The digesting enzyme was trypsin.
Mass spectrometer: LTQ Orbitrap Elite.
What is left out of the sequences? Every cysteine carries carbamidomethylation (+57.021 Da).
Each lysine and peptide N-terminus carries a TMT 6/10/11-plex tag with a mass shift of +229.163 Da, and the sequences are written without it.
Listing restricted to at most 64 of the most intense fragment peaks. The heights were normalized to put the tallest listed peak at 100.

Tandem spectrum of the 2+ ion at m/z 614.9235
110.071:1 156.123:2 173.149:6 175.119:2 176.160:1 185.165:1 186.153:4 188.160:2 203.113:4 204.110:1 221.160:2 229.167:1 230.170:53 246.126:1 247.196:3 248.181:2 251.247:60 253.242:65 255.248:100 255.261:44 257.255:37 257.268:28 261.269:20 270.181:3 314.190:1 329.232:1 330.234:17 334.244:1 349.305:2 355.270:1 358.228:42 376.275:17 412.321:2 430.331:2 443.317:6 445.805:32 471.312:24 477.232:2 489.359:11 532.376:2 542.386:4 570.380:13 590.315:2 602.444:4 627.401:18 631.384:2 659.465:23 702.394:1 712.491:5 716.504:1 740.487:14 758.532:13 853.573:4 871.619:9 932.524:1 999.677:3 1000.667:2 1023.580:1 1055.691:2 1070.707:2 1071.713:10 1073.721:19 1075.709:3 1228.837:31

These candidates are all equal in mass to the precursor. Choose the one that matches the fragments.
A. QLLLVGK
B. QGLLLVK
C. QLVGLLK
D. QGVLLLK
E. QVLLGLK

Selected: C, QLVGLLK. Matched b and y ion counts: 6 for A, 4 for B, 13 for C, 8 for D and 9 for E.

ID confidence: 99%
Peak identities: 230.17 is tag ion, 270.18 is internal LVG, 330.23 is y4++, 358.23 is b1+, 376.28 is y1+, 443.32 is a2+, 471.31 is b2+, 489.36 is y2+, 542.39 is a3+, 570.38 is b3+, 602.44 is y3+, 627.40 is b4+, 659.47 is y4+, 712.49 is a5+, 740.49 is b5+, 758.53 is y5+, 853.57 is b6+, 871.62 is y6+, 1228.84 is prec+